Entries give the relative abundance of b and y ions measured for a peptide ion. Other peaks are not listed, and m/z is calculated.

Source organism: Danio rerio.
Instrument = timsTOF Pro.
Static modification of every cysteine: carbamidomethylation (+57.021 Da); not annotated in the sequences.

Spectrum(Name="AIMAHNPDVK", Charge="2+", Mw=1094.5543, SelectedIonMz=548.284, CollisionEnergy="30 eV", mz_values=[246.1812, 316.1689, 361.2082, 387.2061, 458.2609, 524.2650, 572.3038, 638.3079, 709.3628, 780.3999, 850.3876, 911.4404, 949.4560], intensity_values=[34, 31, 38, 3, 100, 50, 35, 49, 31, 26, 20, 31, 8], annotation=["y(2)+", "b(3)+", "y(3)+", "b(4)+", "y(4)+", "b(5)+", "y(5)+", "b(6)+", "y(6)+", "y(7)+", "b(8)+", "y(8)+", "b(9)+"])

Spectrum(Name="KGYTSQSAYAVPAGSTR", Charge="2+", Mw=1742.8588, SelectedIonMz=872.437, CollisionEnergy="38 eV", mz_values=[349.1870, 420.2201, 450.2347, 491.2572, 537.2667, 588.3100, 665.3253, 687.3784, 752.3574, 758.4155, 823.3945, 921.4789, 986.4578, 992.5160, 1057.4949, 1079.5480, 1156.5634, 1207.6066, 1294.6385, 1395.6863], intensity_values=[26, 28, 14, 41, 12, 100, 36, 83, 25, 78, 33, 14, 17, 17, 39, 18, 40, 13, 12, 21], annotation=["b(3)+", "y(4)+", "b(4)+", "y(5)+", "b(5)+", "y(6)+", "b(6)+", "y(7)+", "b(7)+", "y(8)+", "b(8)+", "y(9)+", "b(9)+", "y(10)+", "b(10)+", "y(11)+", "b(11)+", "y(12)+", "y(13)+", "y(14)+"])

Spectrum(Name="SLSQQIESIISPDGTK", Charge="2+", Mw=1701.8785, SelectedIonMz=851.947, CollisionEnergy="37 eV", mz_values=[305.1819, 416.2140, 517.2617, 544.2725, 604.2937, 657.3566, 717.3777, 830.4618, 873.4312, 917.4938, 1046.5364, 1099.5994, 1159.6205, 1502.7697], intensity_values=[82, 68, 87, 17, 98, 37, 100, 17, 38, 58, 37, 15, 43, 30], annotation=["y(3)+", "b(4)+", "y(5)+", "b(5)+", "y(6)+", "b(6)+", "y(7)+", "y(8)+", "b(8)+", "y(9)+", "y(10)+", "b(10)+", "y(11)+", "y(14)+"])

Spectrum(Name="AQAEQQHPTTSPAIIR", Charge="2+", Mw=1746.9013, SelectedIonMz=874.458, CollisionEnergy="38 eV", mz_values=[271.1401, 400.1827, 528.2413, 569.3770, 656.2998, 656.4090, 757.4567, 793.3588, 858.5043, 955.5571, 1092.6160, 1179.5389], intensity_values=[73, 40, 33, 37, 100, 27, 60, 100, 49, 34, 33, 13], annotation=["b(3)+", "b(4)+", "b(5)+", "y(5)+", "b(6)+", "y(6)+", "y(7)+", "b(7)+", "y(8)+", "y(9)+", "y(10)+", "b(11)+"])